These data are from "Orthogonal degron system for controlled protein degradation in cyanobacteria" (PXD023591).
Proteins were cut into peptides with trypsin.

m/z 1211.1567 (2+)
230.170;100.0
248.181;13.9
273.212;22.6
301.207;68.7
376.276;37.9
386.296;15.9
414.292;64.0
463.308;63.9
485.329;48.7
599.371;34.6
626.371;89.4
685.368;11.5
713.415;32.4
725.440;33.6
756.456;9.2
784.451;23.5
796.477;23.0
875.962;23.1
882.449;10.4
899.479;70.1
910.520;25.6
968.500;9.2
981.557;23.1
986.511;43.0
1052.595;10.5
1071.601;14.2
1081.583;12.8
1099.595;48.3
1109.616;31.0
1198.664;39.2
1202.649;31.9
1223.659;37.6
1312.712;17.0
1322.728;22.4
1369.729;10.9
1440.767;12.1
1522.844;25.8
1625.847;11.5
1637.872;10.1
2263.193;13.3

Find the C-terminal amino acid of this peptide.
Lysine, K.

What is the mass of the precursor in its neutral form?
A neutral mass of 2420.299 Da follows from (m/z − 1.00728) × 2.

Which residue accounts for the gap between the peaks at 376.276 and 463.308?
Measured gap 87.032 versus residue mass 87.032: a match to serine (S).

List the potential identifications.
(tmt)-ALANNADSLVNGAANAVYSK(tmt)
Reliability: very strong, 99%

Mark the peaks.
[(376.276, "y(1) +K(tmt)"), (463.308, "y(2) +S"), (626.371, "y(3) +Y"), (725.440, "y(4) +V"), (796.477, "y(5) +A"), (910.520, "y(6) +N"), (981.557, "y(7) +A"), (1052.595, "y(8) +A"), (1109.616, "y(9) +G"), (1223.659, "y(10) +N"), (1322.728, "y(11) +V"), (1522.844, "y(13) +SL"), (1637.872, "y(14) +D"), (301.207, "b(1) +(tmt)-A"), (414.292, "b(2) +L"), (485.329, "b(3) +A"), (599.371, "b(4) +N"), (713.415, "b(5) +N"), (784.451, "b(6) +A"), (899.479, "b(7) +D"), (986.511, "b(8) +S"), (1099.595, "b(9) +L"), (1198.664, "b(10) +V"), (1312.712, "b(11) +N"), (1369.729, "b(12) +G"), (1440.767, "b(13) +A"), (1625.847, "b(15) +AN"), (882.449, "b(7)-NH3"), (968.500, "b(8)-H2O"), (1081.583, "b(9)-H2O"), (273.212, "a(1)"), (386.296, "a(2)"), (756.456, "a(6)"), (1071.601, "a(9)"), (1202.649, "parent-NH3++"), (230.170, "intact tag")]

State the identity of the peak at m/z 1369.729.
That peak, m/z 1369.729, is b(12): the first 12 residues (ALANNADSLVNG), charge 1+.